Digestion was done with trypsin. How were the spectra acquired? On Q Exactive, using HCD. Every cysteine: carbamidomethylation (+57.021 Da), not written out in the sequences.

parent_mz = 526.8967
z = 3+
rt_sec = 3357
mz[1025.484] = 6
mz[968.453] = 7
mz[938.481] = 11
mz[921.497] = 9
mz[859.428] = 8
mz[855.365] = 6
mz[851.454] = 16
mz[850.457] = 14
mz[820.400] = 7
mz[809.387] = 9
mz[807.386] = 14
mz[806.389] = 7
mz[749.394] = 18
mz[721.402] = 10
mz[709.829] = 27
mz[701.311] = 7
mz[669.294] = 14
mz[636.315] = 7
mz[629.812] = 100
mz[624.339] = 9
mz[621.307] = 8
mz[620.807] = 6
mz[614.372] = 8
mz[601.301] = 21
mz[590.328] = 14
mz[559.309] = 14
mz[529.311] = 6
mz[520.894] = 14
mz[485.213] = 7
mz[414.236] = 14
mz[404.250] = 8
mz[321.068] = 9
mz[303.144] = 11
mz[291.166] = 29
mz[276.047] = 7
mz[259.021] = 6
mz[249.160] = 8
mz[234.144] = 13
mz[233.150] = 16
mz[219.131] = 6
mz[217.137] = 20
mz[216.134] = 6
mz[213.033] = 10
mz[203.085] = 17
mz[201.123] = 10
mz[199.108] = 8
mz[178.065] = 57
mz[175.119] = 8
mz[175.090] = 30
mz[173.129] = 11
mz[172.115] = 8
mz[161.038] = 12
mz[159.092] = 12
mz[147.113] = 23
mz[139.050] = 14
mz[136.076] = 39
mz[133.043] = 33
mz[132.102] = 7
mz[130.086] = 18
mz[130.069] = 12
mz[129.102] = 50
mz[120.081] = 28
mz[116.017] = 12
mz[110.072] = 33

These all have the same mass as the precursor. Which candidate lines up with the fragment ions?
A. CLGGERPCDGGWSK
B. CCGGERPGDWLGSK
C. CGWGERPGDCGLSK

B, peptide CCGGERPGDWLGSK. Tally of matched b and y ions: 3 for A, 10 for B and 4 for C.

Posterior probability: 99%
Peak identities:
y(1)-H2O	129.10
y(1)-NH3	130.09
a(1)	133.04
y(1)	147.11
immonium W	159.09
y(2)-H2O	216.13
y(2)	234.14
y(3)	291.17
b(2)	321.07
y(4)	404.25
precursor-H2O 3+	520.89
y(5)	590.33
y(11) 2+	601.30
y(12)-H2O 2+	620.81
y(12)-H2O 2+ M+1	621.31
y(12) 2+	629.81
y(13)-NH3 2+	701.31
y(13) 2+	709.83
y(8)	859.43